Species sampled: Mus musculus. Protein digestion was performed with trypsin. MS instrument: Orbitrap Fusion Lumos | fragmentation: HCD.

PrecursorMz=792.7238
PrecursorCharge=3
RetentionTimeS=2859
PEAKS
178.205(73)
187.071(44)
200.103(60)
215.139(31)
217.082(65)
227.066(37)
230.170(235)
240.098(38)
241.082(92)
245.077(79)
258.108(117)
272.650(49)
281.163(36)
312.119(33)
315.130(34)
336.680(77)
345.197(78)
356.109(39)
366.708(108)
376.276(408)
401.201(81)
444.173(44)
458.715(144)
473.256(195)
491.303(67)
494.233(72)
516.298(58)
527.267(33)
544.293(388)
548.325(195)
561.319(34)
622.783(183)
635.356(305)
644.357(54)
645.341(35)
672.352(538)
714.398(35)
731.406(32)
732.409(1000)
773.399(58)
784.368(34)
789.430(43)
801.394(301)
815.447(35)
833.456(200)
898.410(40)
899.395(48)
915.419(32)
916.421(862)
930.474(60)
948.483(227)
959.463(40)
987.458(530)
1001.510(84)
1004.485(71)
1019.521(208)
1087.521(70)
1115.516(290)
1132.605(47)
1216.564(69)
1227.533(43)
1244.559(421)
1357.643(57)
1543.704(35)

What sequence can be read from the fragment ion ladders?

The neutral mass calculated from the precursor m/z 792.7238 and charge 3+ is 2375.150 Da.

In the y series, reading runs from the C-terminus and begins at water plus a proton (19.018):
y1 376.276: +357.258 = K(+229.16)
y2 491.303: +115.027 = D
y3 548.325: +57.022 = G
y4 635.356: +87.031 = S
y5 732.409: +97.053 = P
y6 833.456: +101.047 = T
y7 948.483: +115.027 = D
y8 1019.521: +71.038 = A
y9 1132.605: +113.084 = L/I
Mass difference, last y ion to MH+: 1243.55 = an unassigned stretch

b series, N-terminal residue first, counted from a proton (1.007):
b1 345.197: +344.190 = D with the terminal +229.16
b2 473.256: +128.059 = Q
b3 544.293: +71.037 = A
b4 672.352: +128.059 = Q
b5 801.394: +129.042 = E
b6 916.421: +115.027 = D
b7 987.458: +71.037 = A
b8 1115.516: +128.058 = Q
b9 1244.559: +129.043 = E
b10 1357.643: +113.084 = L/I
b? 1543.704: +186.061 = possibly W, or A + D, or E + G (order not shown)

The spectrum matches [TMT6plex]-DQAQEDAQEIADTPSGDK[TMT6plex], whose calculated mass is 2375.149 Da. The mass differences alone cannot distinguish L from I.

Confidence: firm, 99%
Ions assigned: 732.409 -> y5 | 916.421 -> b6 | 672.352 -> b4 | 987.458 -> b7 | 1244.559 -> b9 | 376.276 -> y1 | 544.293 -> b3 | 635.356 -> y4 | 801.394 -> b5 | 1115.516 -> b8 | 230.170 -> whole tag | 948.483 -> y7 | 1019.521 -> y8 | 833.456 -> y6 | 548.325 -> y3 | 473.256 -> b2 | 258.108 -> internal QE | 366.708 -> y5^2+ | 1001.510 -> y8-H2O | 401.201 -> internal IADT | 245.077 -> internal ED | 345.197 -> b1 | 1087.521 -> a8 | 1216.564 -> a9 | 491.303 -> y2 | 217.082 -> internal DT | 200.103 -> internal QA | 930.474 -> y7-H2O | 773.399 -> a5 | 516.298 -> a3 | 1357.643 -> b10 | 644.357 -> a4 | 899.395 -> b6-NH3 | 1132.605 -> y9 | 187.071 -> internal DA | 444.173 -> internal AQED | 1227.533 -> b9-NH3 | 959.463 -> a7 | 898.410 -> b6-H2O | 240.098 -> internal QE-H2O | 227.066 -> internal ED-H2O | 1543.704 -> b12 | 815.447 -> y6-H2O | 714.398 -> y5-H2O | 315.130 -> internal DAQ | 784.368 -> b5-NH3 | 527.267 -> b3-NH3